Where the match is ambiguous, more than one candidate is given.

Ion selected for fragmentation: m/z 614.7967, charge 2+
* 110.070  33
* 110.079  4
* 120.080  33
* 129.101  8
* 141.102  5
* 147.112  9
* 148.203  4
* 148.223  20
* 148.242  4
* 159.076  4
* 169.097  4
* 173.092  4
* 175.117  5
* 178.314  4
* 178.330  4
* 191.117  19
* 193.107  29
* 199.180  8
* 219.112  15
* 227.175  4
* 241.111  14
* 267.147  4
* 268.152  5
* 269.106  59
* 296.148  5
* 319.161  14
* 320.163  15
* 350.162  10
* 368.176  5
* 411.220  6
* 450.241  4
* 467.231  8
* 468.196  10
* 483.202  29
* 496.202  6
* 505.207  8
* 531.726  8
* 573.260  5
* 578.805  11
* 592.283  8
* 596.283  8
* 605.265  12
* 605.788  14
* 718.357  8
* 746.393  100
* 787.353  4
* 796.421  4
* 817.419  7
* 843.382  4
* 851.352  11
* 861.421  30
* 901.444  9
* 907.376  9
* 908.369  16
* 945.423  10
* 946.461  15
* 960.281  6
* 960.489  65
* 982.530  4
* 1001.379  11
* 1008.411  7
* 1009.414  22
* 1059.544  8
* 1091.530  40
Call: HMVDPAQQFR
Reliability: very strong, 99%
Molecular formula: C53H81N17O15S
Precursor error: -2.5 ppm
Explained intensity: 51%
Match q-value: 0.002
Peptide ends: one end was not made by the enzyme
Fragment assignments:
* 110.070  33 [immonium H]
* 110.079  4 [n/a]
* 120.080  33 [immonium F]
* 129.101  8 [n/a]
* 141.102  5 [internal-PA-CO]
* 147.112  9 [n/a]
* 148.203  4 [n/a]
* 148.223  20 [n/a]
* 148.242  4 [n/a]
* 159.076  4 [n/a]
* 169.097  4 [internal-PA]
* 173.092  4 [n/a]
* 175.117  5 [y1]
* 178.314  4 [n/a]
* 178.330  4 [n/a]
* 191.117  19 [n/a]
* 193.107  29 [n/a]
* 199.180  8 [n/a]
* 219.112  15 [n/a]
* 227.175  4 [n/a]
* 241.111  14 [a2]
* 267.147  4 [n/a]
* 268.152  5 [n/a]
* 269.106  59 [b2]
* 296.148  5 [n/a]
* 319.161  14 [n/a]
* 320.163  15 [n/a]
* 350.162  10 [b3-H2O]
* 368.176  5 [b3]
* 411.220  6 [n/a]
* 450.241  4 [y3]
* 467.231  8 [n/a]
* 468.196  10 [n/a]
* 483.202  29 [b4]
* 496.202  6 [n/a]
* 505.207  8 [n/a]
* 531.726  8 [n/a]
* 573.260  5 [n/a]
* 578.805  11 [n/a]
* 592.283  8 [n/a]
* 596.283  8 [n/a]
* 605.265  12 [n/a]
* 605.788  14 [precursor-H2O 2+]
* 718.357  8 [n/a]
* 746.393  100 [y6]
* 787.353  4 [n/a]
* 796.421  4 [n/a]
* 817.419  7 [n/a]
* 843.382  4 [n/a]
* 851.352  11 [n/a]
* 861.421  30 [y7]
* 901.444  9 [n/a]
* 907.376  9 [n/a]
* 908.369  16 [n/a]
* 945.423  10 [n/a]
* 946.461  15 [n/a]
* 960.281  6 [n/a]
* 960.489  65 [y8]
* 982.530  4 [n/a]
* 1001.379  11 [n/a]
* 1008.411  7 [n/a]
* 1009.414  22 [n/a]
* 1059.544  8 [n/a]
* 1091.530  40 [y9]

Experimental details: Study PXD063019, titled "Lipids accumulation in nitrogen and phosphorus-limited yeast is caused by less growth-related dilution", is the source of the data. Species listed for the study: Yarrowia lipolytica and Rhodotorula toruloides. Experimental condition: strain: IFO0880; material: cells; method: label-free data-dependent acquisition, Orbitrap Fusion Lumos. Digestion was done with trypsin. The method of fragmentation was HCD.